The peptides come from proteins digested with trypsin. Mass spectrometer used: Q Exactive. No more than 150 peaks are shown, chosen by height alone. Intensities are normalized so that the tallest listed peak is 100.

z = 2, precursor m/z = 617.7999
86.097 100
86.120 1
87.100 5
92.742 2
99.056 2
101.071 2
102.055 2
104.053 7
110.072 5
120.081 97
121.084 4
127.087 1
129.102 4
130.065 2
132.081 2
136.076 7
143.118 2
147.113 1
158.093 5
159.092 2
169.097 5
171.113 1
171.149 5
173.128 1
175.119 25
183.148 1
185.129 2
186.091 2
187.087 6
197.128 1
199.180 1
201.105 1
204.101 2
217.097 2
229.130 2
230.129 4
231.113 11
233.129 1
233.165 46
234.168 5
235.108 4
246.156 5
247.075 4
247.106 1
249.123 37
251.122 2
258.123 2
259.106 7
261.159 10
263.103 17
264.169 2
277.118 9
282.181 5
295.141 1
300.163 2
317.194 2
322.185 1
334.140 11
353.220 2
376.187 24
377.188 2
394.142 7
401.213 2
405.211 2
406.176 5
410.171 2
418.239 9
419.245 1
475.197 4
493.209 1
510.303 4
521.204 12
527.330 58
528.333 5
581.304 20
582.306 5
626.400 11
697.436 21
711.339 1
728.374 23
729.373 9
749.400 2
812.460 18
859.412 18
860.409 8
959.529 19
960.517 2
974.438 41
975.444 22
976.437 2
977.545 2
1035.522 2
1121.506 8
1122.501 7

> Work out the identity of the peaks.
175.119 y1, 246.156 y2, 317.194 y3, 418.239 y4, 581.304 y5, 728.374 y6, 859.412 y7, 974.438 y8, 1121.506 y9, 261.159 b2, 376.187 b3, 158.093 y1-NH3, 229.130 y2-NH3, 300.163 y3-NH3, 401.213 y4-NH3, 711.339 y6-NH3, 233.165 a2, 235.108 int(FD-CO), 247.075 int(DM), 263.103 int(FD), 394.142 int(FDM), 86.097 imm L/I, 104.053 imm M, 120.081 imm F, 136.076 imm Y, 87.100 imm L/I+i, 121.084 imm F+i, 234.168 a2+i, 377.188 b3+i, 419.245 y4+i, 582.306 y5+i, 729.373 y6+i, 860.409 y7+i, 975.444 y8+i, 1122.501 y9+i

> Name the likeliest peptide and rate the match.
IFDMFYTAAR (confidence 99%)
Likely co-fragmented peptide: EFFDAVPALAR/2 at m/z 618.32, with 277.118 b2, 527.330 y5, 626.400 y6, 697.436 y7, 812.460 y8, 959.529 y9